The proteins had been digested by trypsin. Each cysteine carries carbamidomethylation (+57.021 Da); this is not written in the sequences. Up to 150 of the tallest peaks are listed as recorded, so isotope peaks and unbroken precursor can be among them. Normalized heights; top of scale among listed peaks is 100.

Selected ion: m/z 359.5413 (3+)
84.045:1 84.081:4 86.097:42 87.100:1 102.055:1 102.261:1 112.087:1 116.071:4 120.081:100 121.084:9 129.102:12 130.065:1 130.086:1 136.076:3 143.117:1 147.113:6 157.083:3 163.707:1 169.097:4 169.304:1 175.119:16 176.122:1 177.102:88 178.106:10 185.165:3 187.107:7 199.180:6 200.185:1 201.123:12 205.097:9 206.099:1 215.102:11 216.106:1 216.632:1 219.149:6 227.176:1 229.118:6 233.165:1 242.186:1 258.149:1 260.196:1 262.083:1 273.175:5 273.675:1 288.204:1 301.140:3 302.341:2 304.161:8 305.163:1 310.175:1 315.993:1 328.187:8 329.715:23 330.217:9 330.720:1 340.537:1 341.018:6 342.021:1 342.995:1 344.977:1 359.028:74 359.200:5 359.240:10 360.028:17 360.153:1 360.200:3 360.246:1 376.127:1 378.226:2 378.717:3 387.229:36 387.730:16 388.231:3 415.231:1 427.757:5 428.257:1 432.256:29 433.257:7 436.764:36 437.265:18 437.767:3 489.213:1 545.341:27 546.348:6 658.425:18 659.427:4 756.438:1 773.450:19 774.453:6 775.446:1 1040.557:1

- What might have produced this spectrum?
  GFVDLLKER
Confidence in the match: secure, 99%
Also possible: none

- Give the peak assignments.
  F immonium: 120.081
a2: 177.102
L/I immonium: 86.097
y7^2: 436.764
b7^2: 387.229
y3: 432.256
y4: 545.341
y5^2: 329.715
b7: 773.450
y5: 658.425
y7^2 isotope: 437.265
y1: 175.119
b7^2 isotope: 387.730
DL-CO internal: 201.123
VD internal: 215.102
a2 isotope: 178.106
b2: 205.097
y5^2 isotope: 330.217
F immonium isotope: 121.084
VDL internal: 328.187
VD-CO internal: 187.107
y3 isotope: 433.257
LL-CO internal: 199.180
y4 isotope: 546.348
DL internal: 229.118
b7 isotope: 774.453
y7-H2O^2: 427.757
y4^2: 273.175
y5 isotope: 659.427
K-NH3 immonium: 84.081
b7^2 2nd isotope: 388.231
b7-NH3^2: 378.717
y7^2 2nd isotope: 437.767
b7-H2O^2: 378.226
y7-H2O^2 isotope: 428.257
LL internal: 227.176
LK internal: 242.186
L/I immonium isotope: 87.100
VD internal isotope: 216.106
R-NH3 immonium: 112.087
E-H2O immonium: 84.045
y8^3: 340.537
y3-NH3: 415.231
y5^2 2nd isotope: 330.720
y4^2 isotope: 273.675
b2 isotope: 206.099
LL-CO internal isotope: 200.185
y1 isotope: 176.122
E immonium: 102.055
y3^2: 216.632